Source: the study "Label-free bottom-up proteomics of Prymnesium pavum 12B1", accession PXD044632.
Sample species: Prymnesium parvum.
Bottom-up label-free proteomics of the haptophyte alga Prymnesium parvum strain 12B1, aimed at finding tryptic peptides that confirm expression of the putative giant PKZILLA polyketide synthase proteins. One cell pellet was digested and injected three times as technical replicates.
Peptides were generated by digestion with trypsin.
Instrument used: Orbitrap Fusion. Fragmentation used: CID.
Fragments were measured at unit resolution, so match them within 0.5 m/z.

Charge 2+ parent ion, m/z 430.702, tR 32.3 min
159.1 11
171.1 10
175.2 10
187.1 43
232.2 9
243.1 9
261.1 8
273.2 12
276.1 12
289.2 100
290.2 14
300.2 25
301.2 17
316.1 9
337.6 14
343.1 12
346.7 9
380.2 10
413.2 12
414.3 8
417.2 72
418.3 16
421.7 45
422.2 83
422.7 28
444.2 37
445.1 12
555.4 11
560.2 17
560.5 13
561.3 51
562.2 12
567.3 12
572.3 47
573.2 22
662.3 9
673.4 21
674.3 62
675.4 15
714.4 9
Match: (-17.03)-QGFQQGGR
Confidence: 99%
Alternative assignments: nothing close
Chemical formula: C36H53N13O12
Share of listed intensity explained: 46%
Bonds covered: 6 of 7
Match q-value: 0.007
Taxon: Prymnesium parvum
Observed mass: 859.389 Da
Residues whose order the peaks leave open: Q1-G2
Annotation:
175.2 y1
232.2 y2
289.2 y3
417.2 y4
273.2 y5(2+)
346.7 y6(2+)
316.1 b3
444.2 b4
572.3 b5
422.2 precursor-H2O(2+)
418.3 y4 M+1
445.1 b4 M+1
573.2 b5 M+1